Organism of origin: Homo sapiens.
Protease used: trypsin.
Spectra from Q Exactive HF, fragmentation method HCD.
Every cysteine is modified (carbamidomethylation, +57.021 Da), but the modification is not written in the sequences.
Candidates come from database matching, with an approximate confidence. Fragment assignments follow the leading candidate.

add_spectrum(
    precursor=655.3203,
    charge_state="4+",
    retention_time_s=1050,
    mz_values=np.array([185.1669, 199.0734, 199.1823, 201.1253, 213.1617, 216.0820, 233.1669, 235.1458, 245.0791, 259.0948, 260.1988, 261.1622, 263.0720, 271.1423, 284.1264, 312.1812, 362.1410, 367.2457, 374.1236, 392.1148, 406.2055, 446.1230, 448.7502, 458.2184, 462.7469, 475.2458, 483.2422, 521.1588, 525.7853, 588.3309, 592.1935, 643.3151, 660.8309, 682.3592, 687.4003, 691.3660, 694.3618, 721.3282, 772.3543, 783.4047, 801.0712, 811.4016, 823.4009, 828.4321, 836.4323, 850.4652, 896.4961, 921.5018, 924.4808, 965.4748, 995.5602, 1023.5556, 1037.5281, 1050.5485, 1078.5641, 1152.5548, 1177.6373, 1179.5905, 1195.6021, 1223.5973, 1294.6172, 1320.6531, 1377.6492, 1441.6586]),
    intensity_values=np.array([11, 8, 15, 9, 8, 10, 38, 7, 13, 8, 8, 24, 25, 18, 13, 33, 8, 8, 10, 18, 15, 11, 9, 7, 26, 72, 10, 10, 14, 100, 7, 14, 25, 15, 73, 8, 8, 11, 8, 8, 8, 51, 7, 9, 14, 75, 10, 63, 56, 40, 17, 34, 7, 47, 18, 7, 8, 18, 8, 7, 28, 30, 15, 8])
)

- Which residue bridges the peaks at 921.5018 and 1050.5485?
  The two peaks differ by 129.0467; this matches glutamate (E), residue mass 129.0426.

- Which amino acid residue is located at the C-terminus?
  R = arginine.

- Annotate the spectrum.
  312.18 → y(2) +HR
475.25 → y(3) +Y
588.33 → y(4) +L
687.40 → y(5) +V
850.47 → y(6) +Y
921.50 → y(7) +A
1050.55 → y(8) +E
1179.59 → y(9) +E
1294.62 → y(10) +D
1441.66 → y(11) +M[+15.9949]
721.33 → y(11)^2
836.43 → b(8)
965.47 → b(9) +E
483.24 → b(9)^2
1078.56 → b(10) +L
1177.64 → b(11) +V
458.22 → y(3)-NH3
1377.65 → y(11)-CH4SO
1223.60 → y(20)-H2O^2
185.17 → int LV-CO
213.16 → int LV
245.08 → int DE
259.09 → int EE
263.07 → int M[+15.9949]D
362.14 → int VM[+15.9949]D
367.25 → int PLR
374.12 → int DEE
392.11 → int M[+15.9949]DE
521.16 → int M[+15.9949]DEE
682.36 → int PLREGE

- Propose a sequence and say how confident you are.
  #1 GPPLREGEELVM[+15.9949]DEEAYVLYHR (99%)

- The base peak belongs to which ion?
  That peak, m/z 588.3309, is y(4): the last 4 residues (LYHR), charge 1+.

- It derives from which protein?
  Glutamate-rich WD repeat-containing protein 1 (GRWD1, Q9BQ67), residues 38 to 59.

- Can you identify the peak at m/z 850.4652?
  m/z 850.4652, ion y(6), the last 6 residues (YVLYHR), charge 1+.

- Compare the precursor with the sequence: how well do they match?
  +1.5 ppm, based on a calculated m/z of 655.3193.